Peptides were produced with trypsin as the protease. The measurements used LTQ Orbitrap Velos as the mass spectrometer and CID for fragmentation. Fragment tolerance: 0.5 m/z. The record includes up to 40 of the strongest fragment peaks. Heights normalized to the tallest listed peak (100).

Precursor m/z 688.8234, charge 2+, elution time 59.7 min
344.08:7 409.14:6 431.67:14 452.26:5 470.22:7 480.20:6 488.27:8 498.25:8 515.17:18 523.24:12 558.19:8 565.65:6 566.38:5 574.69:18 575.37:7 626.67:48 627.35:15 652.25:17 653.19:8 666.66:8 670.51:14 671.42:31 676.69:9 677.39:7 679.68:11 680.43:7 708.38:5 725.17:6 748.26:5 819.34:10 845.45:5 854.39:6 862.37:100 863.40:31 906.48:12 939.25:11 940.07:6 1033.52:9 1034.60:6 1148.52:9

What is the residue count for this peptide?
Residues: 12.

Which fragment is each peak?
344.08: b3 | 409.14: y3 | 431.67: y7^2 | 498.25: b5-NH3 | 515.17: b5 | 523.24: y4 | 574.69: y10^2 | 652.25: y5 | 653.19: y5 iso1 | 679.68: parent-H2O^2 | 708.38: b7-NH3 | 748.26: y6-NH3 | 845.45: y7-NH3 | 854.39: b8 | 862.37: y7 | 863.40: y7 iso1 | 1033.52: y9 | 1034.60: y9 iso1 | 1148.52: y10

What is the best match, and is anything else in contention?
1. DLDGNPIENSFR: 99%

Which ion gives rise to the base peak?
For m/z 862.37, the assignment is y7: the last 7 residues (PIENSFR), charge 1+.

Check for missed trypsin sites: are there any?
No.